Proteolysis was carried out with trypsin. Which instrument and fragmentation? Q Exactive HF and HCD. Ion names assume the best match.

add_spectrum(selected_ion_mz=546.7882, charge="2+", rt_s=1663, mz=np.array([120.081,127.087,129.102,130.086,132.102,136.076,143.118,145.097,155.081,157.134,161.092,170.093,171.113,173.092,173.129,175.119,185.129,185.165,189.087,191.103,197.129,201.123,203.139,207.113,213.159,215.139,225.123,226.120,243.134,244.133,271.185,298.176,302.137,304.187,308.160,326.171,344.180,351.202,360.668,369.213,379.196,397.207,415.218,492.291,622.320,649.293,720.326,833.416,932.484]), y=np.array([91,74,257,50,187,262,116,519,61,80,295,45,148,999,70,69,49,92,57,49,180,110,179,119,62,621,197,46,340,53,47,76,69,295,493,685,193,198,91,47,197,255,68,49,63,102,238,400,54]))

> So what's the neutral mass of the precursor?
1091.562 Da, calculated as (m/z − 1.00728) × 2.

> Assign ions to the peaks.
161.092: y(2), 244.133: b(2), 649.293: b(6), 720.326: b(7), 360.668: b(7)++, 833.416: b(8), 932.484: b(9), 226.120: b(2)-H2O, 136.076: Imm-Y

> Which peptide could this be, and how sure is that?
  KDGGQYALVAA, 99%

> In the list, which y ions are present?
y2.

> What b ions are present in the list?
b2, b6, b7, b8 and b9.